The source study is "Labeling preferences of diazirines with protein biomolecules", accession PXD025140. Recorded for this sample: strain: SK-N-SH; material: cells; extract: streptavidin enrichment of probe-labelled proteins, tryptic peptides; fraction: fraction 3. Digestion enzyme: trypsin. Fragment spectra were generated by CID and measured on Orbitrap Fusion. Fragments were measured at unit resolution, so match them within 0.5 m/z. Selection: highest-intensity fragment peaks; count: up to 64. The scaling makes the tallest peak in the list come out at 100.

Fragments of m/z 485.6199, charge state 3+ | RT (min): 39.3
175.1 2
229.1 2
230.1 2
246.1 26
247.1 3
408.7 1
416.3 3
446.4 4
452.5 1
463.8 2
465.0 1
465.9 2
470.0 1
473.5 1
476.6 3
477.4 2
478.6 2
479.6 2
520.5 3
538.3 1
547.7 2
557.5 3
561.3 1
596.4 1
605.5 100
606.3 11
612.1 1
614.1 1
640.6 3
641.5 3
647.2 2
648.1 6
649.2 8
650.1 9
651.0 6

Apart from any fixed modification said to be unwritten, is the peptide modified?
Yes. Modification entry: a TMT 6/10/11-plex tag on the N-terminus and a TMT 6/10/11-plex tag on K6.

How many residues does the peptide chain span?
9 amino acid residues.

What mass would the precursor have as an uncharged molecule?
1453.838 Da, obtained as 3 × (m/z − 1.00728).

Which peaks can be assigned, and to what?
m/z 246.1: y2 +AR
m/z 520.5: y7^2
m/z 605.5: b7^2

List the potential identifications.
[+229.1629]-GEHALK[+229.1629]DAR
P(correct): 95%
Competing matches: none close

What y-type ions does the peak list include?
y2 and y7.

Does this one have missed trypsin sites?
1, C-terminal to K6.